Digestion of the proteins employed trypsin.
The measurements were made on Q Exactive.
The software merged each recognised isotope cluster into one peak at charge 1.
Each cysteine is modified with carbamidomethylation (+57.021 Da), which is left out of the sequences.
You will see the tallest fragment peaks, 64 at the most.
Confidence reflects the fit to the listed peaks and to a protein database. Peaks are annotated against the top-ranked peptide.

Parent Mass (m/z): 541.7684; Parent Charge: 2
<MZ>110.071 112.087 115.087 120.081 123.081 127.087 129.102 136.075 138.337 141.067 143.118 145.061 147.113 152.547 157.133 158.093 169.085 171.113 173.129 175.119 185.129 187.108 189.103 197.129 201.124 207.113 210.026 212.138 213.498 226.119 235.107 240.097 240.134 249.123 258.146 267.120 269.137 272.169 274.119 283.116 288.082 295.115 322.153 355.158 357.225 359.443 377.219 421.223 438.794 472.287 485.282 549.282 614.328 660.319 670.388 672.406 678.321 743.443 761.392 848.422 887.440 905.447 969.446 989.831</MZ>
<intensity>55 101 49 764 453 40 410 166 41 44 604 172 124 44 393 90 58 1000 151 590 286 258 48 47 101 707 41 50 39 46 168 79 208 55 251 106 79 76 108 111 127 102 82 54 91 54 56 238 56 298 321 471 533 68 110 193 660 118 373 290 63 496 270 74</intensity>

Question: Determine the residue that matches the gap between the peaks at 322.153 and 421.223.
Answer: The spacing comes out at 99.070. That corresponds to valine (V), residue mass 99.068.

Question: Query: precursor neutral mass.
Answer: The calculation (m/z − 1.00728) × 2 returns 1081.522 Da.

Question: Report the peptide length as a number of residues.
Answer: The peptide has 9 residues.

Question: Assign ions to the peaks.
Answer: y1 175.12, y2 322.15, y3 421.22, y4 549.28, y5 678.32, y8 969.45, b2 171.11, b3 258.15, y1-NH3 158.09, y3-CH4SO 357.23, y4-CH4SO 485.28, y5-CH4SO 614.33, y5-H2O 660.32, y6-CH4SO 761.39, y7-CH4SO 848.42, y8-CH4SO 905.45, b3-H2O 240.13, a2 143.12, int GS 145.06, int SF-CO 207.11, int SF 235.11, imm. R-NH3 112.09, imm. F 120.08

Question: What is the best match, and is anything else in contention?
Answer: LGSFEQVM[Oxidation]R, secure, 99%